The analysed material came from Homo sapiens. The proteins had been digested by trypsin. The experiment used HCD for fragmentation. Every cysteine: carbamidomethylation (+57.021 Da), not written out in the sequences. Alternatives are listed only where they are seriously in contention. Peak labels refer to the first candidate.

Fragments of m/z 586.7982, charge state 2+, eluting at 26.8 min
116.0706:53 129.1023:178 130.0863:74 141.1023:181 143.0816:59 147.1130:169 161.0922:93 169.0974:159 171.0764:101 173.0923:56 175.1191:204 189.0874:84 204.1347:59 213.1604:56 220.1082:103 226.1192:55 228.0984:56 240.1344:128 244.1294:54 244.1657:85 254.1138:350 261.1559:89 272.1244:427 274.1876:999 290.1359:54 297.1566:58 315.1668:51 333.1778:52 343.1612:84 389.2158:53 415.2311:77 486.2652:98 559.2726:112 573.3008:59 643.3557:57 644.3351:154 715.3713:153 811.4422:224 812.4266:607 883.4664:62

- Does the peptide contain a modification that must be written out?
  Yes, deamidation on N10.

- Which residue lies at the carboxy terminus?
  Arginine (R)

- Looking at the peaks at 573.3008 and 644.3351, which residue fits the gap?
  Gap of 71.0343 observed, consistent with residue mass 71.0371 for alanine (A).

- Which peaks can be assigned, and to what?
  y1 +R	175.1191
y2 +V	274.1876
y3 +N(+0.98)	389.2158
y4 +P	486.2652
y5 +S	573.3008
y6 +A	644.3351
y7 +A	715.3713
y8 +P	812.4266
y9 +A	883.4664
b2 +TS	189.0874
b3 +T	290.1359
b2-H2O	171.0764
b3-H2O	272.1244
b4-H2O	343.1612
a2	161.0922
internal AP-CO	141.1023
internal AA	143.0816
internal AP	169.0974
internal TA	173.0923
internal APA	240.1344

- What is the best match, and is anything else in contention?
  TSTAPAASPN(+0.98)VR, probability 99%

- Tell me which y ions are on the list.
  y1, y2, y3, y4, y5, y6, y7, y8 and y9.

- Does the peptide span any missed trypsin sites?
  Missed sites: 0.

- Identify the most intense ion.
  For m/z 274.1876, the assignment is y2: the last 2 residues (VR), charge 1+.

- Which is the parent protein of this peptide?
  Pyruvate carboxylase, mitochondrial (PC, P11498), residues 19 to 30.